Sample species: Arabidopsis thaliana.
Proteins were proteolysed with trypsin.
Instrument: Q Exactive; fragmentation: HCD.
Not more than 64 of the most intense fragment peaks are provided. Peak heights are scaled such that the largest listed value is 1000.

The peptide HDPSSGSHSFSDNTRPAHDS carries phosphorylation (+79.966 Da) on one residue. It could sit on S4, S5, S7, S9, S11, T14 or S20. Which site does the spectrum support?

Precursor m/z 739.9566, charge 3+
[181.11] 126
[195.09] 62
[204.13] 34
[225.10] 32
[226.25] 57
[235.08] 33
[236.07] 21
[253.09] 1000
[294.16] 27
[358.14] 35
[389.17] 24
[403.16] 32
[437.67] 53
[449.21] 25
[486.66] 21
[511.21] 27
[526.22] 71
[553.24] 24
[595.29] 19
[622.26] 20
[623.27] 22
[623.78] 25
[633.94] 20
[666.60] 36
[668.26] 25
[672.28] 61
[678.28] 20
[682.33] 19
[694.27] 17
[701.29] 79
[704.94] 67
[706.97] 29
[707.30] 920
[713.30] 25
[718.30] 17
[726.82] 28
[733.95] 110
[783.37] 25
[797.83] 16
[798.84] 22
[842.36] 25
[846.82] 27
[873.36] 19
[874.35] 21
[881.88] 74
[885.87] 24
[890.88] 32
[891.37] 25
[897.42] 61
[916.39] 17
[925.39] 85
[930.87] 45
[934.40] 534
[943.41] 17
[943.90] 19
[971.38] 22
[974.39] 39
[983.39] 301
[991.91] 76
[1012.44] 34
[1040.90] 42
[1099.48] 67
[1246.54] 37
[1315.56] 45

With the modification on S9 there is a fit to b8++ at 403.16 and b7 at 668.26; with it on S7 there is not. The site that agrees with y11++ at 623.78, y10 at 1099.48 and y11 at 1246.54 is S9 and not S11. What is seen for b8++ at 403.16 and b7 at 668.26 fits S9 and does not fit S5. Site = S9; peptide = HDPSSGSHS[Phospho]FSDNTRPAHDS.

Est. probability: 0.99
Assignments: 225.10 (a2) | 235.08 (b2-H2O) | 253.09 (b2) | 358.14 (y3) | 403.16 (b8++) | 437.67 (b9-H3PO4++) | 449.21 (y8++) | 486.66 (b9++) | 511.21 (b10-H3PO4++) | 526.22 (y5) | 553.24 (internal-PSSGSH) | 623.78 (y11++) | 668.26 (b7) | 682.33 (y6) | 694.27 (y19+++) | 707.30 (precursor-H3PO4+++) | 726.82 (y13-H3PO4++) | 733.95 (precursor-H2O+++) | 783.37 (y7) | 797.83 (b15-H3PO4++) | 798.84 (y15-H3PO4++) | 842.36 (y16-H3PO4++) | 846.82 (b15++) | 874.35 (b9-H3PO4) | 881.88 (b17-H3PO4++) | 885.87 (y17-H3PO4++) | 897.42 (y8) | 930.87 (b17++) | 934.40 (y18-H3PO4++) | 974.39 (y18-H2O++) | 983.39 (y18++) | 991.91 (y19-H3PO4++) | 1012.44 (y9) | 1040.90 (y19++) | 1099.48 (y10) | 1246.54 (y11) | 1315.56 (y12-H3PO4)